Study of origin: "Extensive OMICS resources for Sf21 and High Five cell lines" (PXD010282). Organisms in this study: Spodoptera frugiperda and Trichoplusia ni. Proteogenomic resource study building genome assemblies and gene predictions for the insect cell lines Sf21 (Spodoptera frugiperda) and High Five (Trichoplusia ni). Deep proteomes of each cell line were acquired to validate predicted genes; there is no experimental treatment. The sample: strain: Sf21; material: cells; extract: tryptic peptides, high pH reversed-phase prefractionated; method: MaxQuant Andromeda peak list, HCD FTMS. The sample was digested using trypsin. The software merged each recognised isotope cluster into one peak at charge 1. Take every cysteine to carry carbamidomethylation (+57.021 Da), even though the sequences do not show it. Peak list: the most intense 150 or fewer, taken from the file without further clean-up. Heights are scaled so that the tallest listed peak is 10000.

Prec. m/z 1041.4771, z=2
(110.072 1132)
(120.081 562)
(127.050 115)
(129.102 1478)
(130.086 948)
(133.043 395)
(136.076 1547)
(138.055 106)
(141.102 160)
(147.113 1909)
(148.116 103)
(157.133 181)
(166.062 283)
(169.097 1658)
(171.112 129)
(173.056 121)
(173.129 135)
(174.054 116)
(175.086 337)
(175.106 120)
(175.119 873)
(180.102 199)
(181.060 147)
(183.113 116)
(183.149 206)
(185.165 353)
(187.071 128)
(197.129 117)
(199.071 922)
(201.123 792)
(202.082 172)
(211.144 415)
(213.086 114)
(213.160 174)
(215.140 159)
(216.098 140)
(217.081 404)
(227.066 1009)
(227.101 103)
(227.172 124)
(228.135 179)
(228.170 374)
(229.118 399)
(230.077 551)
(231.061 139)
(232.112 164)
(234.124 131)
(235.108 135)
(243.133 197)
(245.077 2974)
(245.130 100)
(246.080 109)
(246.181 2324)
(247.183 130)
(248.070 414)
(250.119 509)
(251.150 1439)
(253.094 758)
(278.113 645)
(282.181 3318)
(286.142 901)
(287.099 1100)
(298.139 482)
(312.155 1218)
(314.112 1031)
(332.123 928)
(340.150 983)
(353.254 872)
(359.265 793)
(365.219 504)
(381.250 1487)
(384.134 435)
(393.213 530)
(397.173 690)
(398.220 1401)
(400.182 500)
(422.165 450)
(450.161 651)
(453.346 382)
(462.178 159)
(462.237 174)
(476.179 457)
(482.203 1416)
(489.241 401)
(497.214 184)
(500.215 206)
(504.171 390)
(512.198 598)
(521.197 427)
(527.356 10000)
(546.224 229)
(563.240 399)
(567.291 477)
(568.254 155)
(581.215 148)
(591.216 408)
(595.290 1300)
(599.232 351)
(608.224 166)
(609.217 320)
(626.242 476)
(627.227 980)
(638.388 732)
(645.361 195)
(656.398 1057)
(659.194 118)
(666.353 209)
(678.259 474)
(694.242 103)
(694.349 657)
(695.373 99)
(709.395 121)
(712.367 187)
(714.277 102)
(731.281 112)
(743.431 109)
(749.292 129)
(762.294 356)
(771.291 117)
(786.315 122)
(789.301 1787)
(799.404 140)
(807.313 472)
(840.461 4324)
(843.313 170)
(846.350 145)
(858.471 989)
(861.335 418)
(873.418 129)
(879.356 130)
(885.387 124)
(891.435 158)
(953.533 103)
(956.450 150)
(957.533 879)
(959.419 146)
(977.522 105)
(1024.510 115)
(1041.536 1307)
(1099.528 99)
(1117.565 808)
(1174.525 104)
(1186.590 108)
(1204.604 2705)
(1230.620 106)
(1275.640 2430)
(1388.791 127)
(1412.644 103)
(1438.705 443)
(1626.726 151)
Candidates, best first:
#1 EDIGDNYASCVW[Oxidation]EPAIVK, probable, 90%
Chemical formula: C91H136N22O32S | Theoretical neutral mass: 2080.9412 Da | Intensity explained: 67% | Backbone bonds with an ion: 12 of 17 | Measured neutral mass: 2080.940 Da | Residues whose order the peaks leave open: E1-D2, I3-N6, P14-A15
Matched peaks: y(1) 147.113, y(2) 246.181, y(3) 359.265, y(5) 527.356, y(6) 656.398, y(7) 858.471, y(8) 957.533, y(9) 1117.565, y(10) 1204.604, y(11) 1275.640, y(12) 1438.705, b(2) 245.077, b(7) 807.313, y(1)-18 129.102, y(1)-17 130.086, y(2)-18 228.170, y(6)-18 638.388, y(7)-18 840.461, y(10)-18 1186.590, b(2)-18 227.066, b(3)-18 340.150, b(4)-18 397.173, b(5)-18 512.198, b(6)-18 626.242, b(6)-17 627.227, b(7)-18 789.301, a(2) 217.081, PA-28 internal 141.102, PA internal 169.097, IG internal 171.112, GD internal 173.056, IV-28 internal 185.165, DI-28 internal 201.123, DN-28 internal 202.082, IV internal 213.160, EP internal 227.101, DI internal 229.118, DN internal 230.077, YA internal 235.108, SC internal 248.070, NY-28 internal 250.119, NY internal 278.113, PAI internal 282.181, DIG internal 286.142, GDN internal 287.099, EPA internal 298.139, W[Oxidation]E-18 internal 314.112, W[Oxidation]E internal 332.123, PAIV internal 381.250, IGDN internal 400.182, GDNY internal 450.161, CVW[Oxidation] internal 462.178, W[Oxidation]EPA internal 500.215, imm. C(cam) 133.043, imm. Y 136.076, y(1) iso1 148.116, b(2) iso1 246.080, y(2) iso1 247.183